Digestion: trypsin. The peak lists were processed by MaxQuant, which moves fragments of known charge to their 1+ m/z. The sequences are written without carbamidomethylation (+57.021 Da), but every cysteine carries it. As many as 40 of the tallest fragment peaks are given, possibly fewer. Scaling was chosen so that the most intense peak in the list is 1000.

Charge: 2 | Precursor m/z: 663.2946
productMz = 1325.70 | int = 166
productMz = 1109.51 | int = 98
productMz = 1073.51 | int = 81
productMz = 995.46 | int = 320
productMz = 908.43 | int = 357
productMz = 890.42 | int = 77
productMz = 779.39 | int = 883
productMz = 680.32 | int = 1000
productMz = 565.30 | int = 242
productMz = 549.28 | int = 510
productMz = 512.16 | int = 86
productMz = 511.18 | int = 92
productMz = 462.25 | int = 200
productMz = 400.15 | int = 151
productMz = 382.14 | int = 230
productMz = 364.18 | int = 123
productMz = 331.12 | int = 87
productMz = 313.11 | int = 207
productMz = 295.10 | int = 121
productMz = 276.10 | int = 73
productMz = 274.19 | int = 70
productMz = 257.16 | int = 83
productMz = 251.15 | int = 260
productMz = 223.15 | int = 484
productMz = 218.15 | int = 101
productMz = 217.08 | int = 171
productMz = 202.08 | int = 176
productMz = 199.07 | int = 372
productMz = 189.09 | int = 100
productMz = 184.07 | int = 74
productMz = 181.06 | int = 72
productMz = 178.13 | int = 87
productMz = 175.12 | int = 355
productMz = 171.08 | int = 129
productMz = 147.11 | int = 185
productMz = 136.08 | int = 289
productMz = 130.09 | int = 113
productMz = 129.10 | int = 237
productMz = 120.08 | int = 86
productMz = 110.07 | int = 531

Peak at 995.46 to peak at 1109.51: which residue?
Peak-to-peak difference 114.05; matches asparagine (N), residue mass 114.04.

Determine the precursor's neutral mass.
1324.575 Da; that is (m/z − 1.00728) times 2.

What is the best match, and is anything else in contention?
ESNSEVMSGMVR, probability 99%

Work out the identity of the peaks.
175.12: y1, 184.07: internal-SN-18, 189.09: a2, 199.07: b2-18, 202.08: internal-SN, 217.08: b2, 257.16: y2-17, 274.19: y2, 276.10: internal-MSG, 313.11: b3-18, 331.12: b3, 400.15: b4-18, 462.25: y4, 549.28: y5, 680.32: y6, 779.39: y7, 890.42: y8-18, 908.43: y8, 995.46: y9, 1109.51: y10

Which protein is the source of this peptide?
Zinc finger and BTB domain-containing protein 14 isoform X1 (LOC118272236, A0A9R0DN14, Spodoptera frugiperda), residues 432 to 443; it is shared, with other genes numbering 1.

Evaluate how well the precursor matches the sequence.
The m/z should be 663.2948 in theory, so the error is -0.4 ppm.

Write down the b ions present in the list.
b2 and b3.

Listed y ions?
y1, y2, y4, y5, y6, y7, y8, y9 and y10.